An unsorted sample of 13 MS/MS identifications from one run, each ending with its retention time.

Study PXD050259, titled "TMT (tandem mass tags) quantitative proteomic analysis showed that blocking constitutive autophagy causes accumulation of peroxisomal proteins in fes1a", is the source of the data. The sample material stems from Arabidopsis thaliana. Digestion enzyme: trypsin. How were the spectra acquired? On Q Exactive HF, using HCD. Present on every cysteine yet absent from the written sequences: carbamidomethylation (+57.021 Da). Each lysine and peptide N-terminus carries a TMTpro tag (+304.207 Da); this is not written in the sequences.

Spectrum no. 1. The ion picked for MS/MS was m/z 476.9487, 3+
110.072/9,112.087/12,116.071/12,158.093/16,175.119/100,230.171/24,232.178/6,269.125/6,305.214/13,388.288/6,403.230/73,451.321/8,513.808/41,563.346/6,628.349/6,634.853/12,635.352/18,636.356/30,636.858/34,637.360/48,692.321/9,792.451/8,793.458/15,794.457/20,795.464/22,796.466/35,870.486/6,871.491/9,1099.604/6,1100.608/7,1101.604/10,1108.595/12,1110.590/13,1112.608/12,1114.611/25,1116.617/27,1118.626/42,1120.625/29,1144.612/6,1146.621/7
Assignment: KSSDVER (prob. 0.95)
Interpreted peaks: 175.12 is y1+, 403.23 is y3+, 692.32 is y6+, 513.81 is b4++, 563.35 is b5++, 158.09 is y1-NH3+, 112.09 is imm(R-NH3), 305.21 is tag ion
Recorded at 17.6 min

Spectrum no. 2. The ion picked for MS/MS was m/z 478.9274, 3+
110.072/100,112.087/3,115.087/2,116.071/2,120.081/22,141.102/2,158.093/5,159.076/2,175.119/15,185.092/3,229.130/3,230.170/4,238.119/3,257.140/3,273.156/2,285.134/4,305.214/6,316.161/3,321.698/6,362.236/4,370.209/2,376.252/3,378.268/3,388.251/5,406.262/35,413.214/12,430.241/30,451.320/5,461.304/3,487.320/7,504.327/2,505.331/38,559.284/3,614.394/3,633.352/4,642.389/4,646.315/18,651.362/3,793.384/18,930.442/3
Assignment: TVHFSEPSAR (prob. 0.99)
Interpreted peaks: 175.12 is y1+, 430.24 is y4+, 559.28 is y5+, 646.32 is y6+, 793.38 is y7+, 930.44 is y8+, 406.26 is b1+, 505.33 is b2+, 642.39 is b3+, 321.70 is b3++, 158.09 is y1-NH3+, 229.13 is y2-NH3+, 316.16 is y3-NH3+, 413.21 is y4-NH3+, 487.32 is b2-H2O+, 378.27 is a1+, 614.39 is a3+, 159.08 is int SA, 185.09 is int PS, 257.14 is int HF-CO, 285.13 is int HF, 110.07 is imm(H), 112.09 is imm(R-NH3), 120.08 is imm(F), 305.21 is tag ion
Recorded at 30.9 min

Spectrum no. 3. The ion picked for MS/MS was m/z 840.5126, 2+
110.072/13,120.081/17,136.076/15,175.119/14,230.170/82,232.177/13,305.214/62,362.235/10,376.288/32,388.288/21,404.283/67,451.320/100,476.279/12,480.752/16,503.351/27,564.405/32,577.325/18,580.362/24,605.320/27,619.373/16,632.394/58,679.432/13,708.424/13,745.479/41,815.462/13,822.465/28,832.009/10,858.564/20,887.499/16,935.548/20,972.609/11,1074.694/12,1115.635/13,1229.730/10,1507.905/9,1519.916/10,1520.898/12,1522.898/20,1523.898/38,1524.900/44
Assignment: VVEILNQEK (prob. 0.99)
Interpreted peaks: 451.32 is y1+, 580.36 is y2+, 708.42 is y3+, 822.47 is y4+, 935.55 is y5+, 404.28 is b1+, 503.35 is b2+, 632.39 is b3+, 745.48 is b4+, 858.56 is b5+, 972.61 is b6+, 376.29 is a1+, 305.21 is tag ion
Recorded at 69.7 min

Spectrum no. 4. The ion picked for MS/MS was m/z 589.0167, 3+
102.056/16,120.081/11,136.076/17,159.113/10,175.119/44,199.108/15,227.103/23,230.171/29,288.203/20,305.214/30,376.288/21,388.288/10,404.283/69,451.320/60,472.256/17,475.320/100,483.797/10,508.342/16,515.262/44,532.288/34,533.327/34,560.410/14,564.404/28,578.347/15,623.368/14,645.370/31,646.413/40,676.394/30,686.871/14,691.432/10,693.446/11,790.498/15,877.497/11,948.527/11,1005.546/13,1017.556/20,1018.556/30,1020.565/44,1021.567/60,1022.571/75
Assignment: VGSQLGEPEIK (prob. 0.99)
Interpreted peaks: 451.32 is y1+, 564.40 is y2+, 693.45 is y3+, 790.50 is y4+, 404.28 is b1+, 676.39 is b4+, 376.29 is a1+, 102.06 is imm(E), 305.21 is tag ion
Recorded at 55.0 min

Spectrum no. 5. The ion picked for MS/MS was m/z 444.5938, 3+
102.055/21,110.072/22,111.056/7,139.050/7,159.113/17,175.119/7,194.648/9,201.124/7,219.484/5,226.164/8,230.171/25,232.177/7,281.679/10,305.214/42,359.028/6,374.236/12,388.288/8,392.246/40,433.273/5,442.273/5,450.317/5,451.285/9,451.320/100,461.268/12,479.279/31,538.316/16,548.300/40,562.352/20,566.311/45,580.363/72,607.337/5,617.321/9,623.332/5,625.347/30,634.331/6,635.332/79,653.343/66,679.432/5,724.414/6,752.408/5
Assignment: SSSSVEK (prob. 0.99)
Interpreted peaks: 451.32 is y1+, 226.16 is y1++, 580.36 is y2+, 679.43 is y3+, 392.25 is b1+, 479.28 is b2+, 566.31 is b3+, 653.34 is b4+, 752.41 is b5+, 562.35 is y2-H2O+, 281.68 is y2-H2O++, 461.27 is b2-H2O+, 548.30 is b3-H2O+, 635.33 is b4-H2O+, 451.29 is a2+, 538.32 is a3+, 625.35 is a4+, 724.41 is a5+, 102.06 is imm(E), 305.21 is tag ion
Recorded at 22.7 min

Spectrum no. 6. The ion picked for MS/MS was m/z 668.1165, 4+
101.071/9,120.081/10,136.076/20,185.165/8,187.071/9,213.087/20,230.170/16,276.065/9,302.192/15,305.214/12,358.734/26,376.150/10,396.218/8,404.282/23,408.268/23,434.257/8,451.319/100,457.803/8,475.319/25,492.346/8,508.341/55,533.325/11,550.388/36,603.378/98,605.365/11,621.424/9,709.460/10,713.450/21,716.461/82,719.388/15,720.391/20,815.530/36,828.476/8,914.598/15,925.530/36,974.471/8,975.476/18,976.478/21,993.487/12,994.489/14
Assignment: VAQLVVLAEDCNQPDYVK (prob. 0.99)
Interpreted peaks: 451.32 is y1+, 550.39 is y2+, 713.45 is y3+, 828.48 is y4+, 925.53 is y5+, 404.28 is b1+, 475.32 is b2+, 603.38 is b3+, 716.46 is b4+, 815.53 is b5+, 914.60 is b6+, 213.09 is int PD, 276.07 is int DC, 376.15 is int PDY, 101.07 is imm(Q), 136.08 is imm(Y), 305.21 is tag ion
Recorded at 77.0 min

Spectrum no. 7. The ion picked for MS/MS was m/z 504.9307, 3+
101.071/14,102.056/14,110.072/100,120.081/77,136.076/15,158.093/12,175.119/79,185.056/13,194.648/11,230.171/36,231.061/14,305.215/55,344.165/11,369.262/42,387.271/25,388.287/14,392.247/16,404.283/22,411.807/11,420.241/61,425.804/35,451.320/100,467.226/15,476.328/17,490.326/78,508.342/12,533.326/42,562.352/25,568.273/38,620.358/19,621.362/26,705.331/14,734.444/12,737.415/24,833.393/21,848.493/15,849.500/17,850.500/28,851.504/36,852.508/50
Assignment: DLFGAHTYER (prob. 0.99)
Interpreted peaks: 175.12 is y1+, 467.23 is y3+, 568.27 is y4+, 705.33 is y5+, 833.39 is y7+, 420.24 is b1+, 533.33 is b2+, 737.42 is b4+, 158.09 is y1-NH3+, 344.17 is y5-H2O++, 392.25 is a1+, 102.06 is imm(E), 110.07 is imm(H), 120.08 is imm(F), 136.08 is imm(Y), 305.22 is tag ion
Recorded at 47.6 min

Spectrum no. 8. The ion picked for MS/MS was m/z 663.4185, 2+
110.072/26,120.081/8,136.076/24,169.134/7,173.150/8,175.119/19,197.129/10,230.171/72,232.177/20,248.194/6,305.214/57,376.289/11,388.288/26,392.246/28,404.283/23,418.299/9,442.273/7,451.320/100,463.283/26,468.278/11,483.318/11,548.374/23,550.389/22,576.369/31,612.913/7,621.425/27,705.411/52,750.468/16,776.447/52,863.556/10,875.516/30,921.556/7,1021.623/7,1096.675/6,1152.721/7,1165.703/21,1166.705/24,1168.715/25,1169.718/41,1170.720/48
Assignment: SALEAVK (prob. 0.99)
Interpreted peaks: 451.32 is y1+, 550.39 is y2+, 621.43 is y3+, 750.47 is y4+, 863.56 is y5+, 392.25 is b1+, 463.28 is b2+, 576.37 is b3+, 705.41 is b4+, 776.45 is b5+, 875.52 is b6+, 548.37 is a3+, 305.21 is tag ion
Recorded at 47.9 min

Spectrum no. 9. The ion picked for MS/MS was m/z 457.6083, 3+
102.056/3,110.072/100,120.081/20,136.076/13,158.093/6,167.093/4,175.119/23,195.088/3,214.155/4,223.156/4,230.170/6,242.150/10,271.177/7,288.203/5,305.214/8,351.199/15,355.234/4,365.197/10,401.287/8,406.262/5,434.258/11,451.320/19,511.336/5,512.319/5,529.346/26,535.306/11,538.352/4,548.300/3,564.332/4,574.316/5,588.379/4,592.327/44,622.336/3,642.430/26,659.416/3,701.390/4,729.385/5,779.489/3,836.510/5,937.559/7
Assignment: ETGHIQILR (prob. 0.99)
Interpreted peaks: 175.12 is y1+, 288.20 is y2+, 401.29 is y3+, 529.35 is y4+, 642.43 is y5+, 779.49 is y6+, 836.51 is y7+, 937.56 is y8+, 434.26 is b1+, 535.31 is b2+, 592.33 is b3+, 729.39 is b4+, 365.20 is b4++, 158.09 is y1-NH3+, 271.18 is y2-NH3+, 511.34 is y4-H2O+, 512.32 is y4-NH3+, 574.32 is b3-H2O+, 406.26 is a1+, 564.33 is a3+, 701.39 is a4+, 167.09 is int GH-CO, 195.09 is int GH, 214.16 is int IQ-CO, 242.15 is int IQ, 355.23 is int IQI, 102.06 is imm(E), 110.07 is imm(H), 305.21 is tag ion
Recorded at 38.1 min

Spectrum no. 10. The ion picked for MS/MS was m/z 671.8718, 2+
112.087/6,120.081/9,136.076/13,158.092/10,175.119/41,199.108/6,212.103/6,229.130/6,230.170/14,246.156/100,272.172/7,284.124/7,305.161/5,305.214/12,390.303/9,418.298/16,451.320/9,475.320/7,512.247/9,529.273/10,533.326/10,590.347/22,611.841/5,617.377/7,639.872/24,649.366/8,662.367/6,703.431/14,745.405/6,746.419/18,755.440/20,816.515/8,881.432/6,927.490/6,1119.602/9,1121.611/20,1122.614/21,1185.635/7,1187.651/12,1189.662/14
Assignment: LDEM(ox)IVFR (prob. 0.98)
Interpreted peaks: 175.12 is y1+, 418.30 is b1+, 533.33 is b2+, 662.37 is b3+, 158.09 is y1-NH3+, 305.16 is y2-NH3+, 617.38 is y5-CH4SO+, 746.42 is y6-CH4SO+, 745.41 is b4-CH4SO+, 390.30 is a1+, 639.87 is precursor-CH4SO++, 112.09 is imm(R-NH3), 120.08 is imm(F), 305.21 is tag ion
Recorded at 65.9 min

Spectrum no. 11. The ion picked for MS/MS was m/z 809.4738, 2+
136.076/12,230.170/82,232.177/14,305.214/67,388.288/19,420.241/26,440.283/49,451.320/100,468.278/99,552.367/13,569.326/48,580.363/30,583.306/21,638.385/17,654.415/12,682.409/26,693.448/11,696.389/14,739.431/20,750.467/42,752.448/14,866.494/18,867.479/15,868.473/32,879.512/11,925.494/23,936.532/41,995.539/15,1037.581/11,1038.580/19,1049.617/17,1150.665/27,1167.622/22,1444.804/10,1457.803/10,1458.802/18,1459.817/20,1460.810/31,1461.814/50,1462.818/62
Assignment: YTLGEGLEK (prob. 0.99)
Interpreted peaks: 451.32 is y1+, 580.36 is y2+, 693.45 is y3+, 750.47 is y4+, 879.51 is y5+, 936.53 is y6+, 1049.62 is y7+, 1150.67 is y8+, 468.28 is b1+, 569.33 is b2+, 682.41 is b3+, 739.43 is b4+, 868.47 is b5+, 925.49 is b6+, 1038.58 is b7+, 1167.62 is b8+, 440.28 is a1+, 654.42 is a3+, 136.08 is imm(Y), 305.21 is tag ion
Recorded at 61.1 min

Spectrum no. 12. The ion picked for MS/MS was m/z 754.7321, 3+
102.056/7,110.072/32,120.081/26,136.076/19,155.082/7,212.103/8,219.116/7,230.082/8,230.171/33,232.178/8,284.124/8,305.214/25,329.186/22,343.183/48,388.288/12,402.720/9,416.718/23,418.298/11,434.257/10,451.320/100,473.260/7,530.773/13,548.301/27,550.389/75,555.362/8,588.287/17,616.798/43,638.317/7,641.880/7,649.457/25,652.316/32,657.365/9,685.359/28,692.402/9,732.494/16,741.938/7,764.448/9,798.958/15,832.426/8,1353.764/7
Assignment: ENHFLDDGAYM(ox)VVK (prob. 0.99)
Interpreted peaks: 451.32 is y1+, 550.39 is y2+, 649.46 is y3+, 434.26 is b1+, 548.30 is b2+, 685.36 is b3+, 343.18 is b3++, 832.43 is b4+, 416.72 is b4++, 473.26 is b5++, 530.77 is b6++, 588.29 is b7++, 616.80 is b8++, 652.32 is b9++, 732.49 is y4-CH4SO+, 657.37 is a3+, 102.06 is imm(E), 110.07 is imm(H), 120.08 is imm(F), 136.08 is imm(Y), 305.21 is tag ion
Recorded at 60.1 min

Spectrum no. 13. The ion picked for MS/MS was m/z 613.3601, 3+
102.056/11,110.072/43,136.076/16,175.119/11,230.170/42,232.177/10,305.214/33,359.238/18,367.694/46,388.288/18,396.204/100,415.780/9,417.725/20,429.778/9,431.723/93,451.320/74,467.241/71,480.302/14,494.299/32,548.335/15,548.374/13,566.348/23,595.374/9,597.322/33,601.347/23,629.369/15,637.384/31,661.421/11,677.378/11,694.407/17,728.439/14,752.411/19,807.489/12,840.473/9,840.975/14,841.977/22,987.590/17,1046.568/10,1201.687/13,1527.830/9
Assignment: RGQVLEVDGEK (prob. 0.99)
Interpreted peaks: 451.32 is y1+, 637.38 is y3+, 752.41 is y4+, 429.78 is b5++, 987.59 is b6+, 494.30 is b6++, 1201.69 is b8+, 601.35 is b8++, 629.37 is b3-NH3+, 728.44 is b4-NH3+, 102.06 is imm(E), 305.21 is tag ion
Recorded at 38.8 min